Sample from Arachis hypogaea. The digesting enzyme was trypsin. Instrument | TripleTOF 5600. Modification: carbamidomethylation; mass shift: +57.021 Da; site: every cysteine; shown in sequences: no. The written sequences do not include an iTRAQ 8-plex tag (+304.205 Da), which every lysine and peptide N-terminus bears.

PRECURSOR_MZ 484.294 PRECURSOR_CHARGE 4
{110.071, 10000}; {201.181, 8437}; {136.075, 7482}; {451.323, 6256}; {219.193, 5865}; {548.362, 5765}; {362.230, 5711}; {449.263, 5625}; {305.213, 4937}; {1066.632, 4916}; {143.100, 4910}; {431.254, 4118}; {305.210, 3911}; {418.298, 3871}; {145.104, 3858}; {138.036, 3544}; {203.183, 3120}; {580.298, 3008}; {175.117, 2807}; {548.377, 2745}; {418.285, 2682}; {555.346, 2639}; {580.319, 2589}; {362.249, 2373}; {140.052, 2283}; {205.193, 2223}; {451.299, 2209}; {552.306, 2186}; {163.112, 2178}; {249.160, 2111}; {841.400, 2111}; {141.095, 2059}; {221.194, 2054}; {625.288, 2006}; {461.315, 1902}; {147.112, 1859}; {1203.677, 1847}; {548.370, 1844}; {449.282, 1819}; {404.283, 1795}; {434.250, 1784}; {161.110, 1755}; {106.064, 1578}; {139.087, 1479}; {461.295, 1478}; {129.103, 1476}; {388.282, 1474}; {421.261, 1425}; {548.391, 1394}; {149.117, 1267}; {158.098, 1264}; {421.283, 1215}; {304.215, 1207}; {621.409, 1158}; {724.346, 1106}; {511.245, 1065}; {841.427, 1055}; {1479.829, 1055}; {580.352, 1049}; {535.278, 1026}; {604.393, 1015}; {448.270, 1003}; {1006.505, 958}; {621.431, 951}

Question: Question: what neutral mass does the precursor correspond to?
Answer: A neutral mass of 1933.147 Da follows from (m/z − 1.00728) × 4.

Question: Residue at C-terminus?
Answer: Lysine, i.e. K.

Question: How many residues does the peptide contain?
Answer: Peptide length = 10 residues.

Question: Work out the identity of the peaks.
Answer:
mz,ion
451.323,y1
548.370,y2
604.393,y6++
362.230,b1
449.263,b2
580.298,b3
841.427,b6
431.254,b2-H2O
421.261,a2
552.306,a3
305.210,whole tag

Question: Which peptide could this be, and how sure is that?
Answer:
* GSMFGGLKPK, probability 99%

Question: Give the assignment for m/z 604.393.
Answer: m/z 604.393 = y6++; the last 6 residues (GGLKPK), charge 2+.

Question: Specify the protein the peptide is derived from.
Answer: Enoyl reductase (ER) domain-containing protein (Ahy_B03g067562, A0A445A7D5), residues 331 to 340; number of other genes with the same peptide: 1.

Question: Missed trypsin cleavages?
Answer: Missed sites: 0.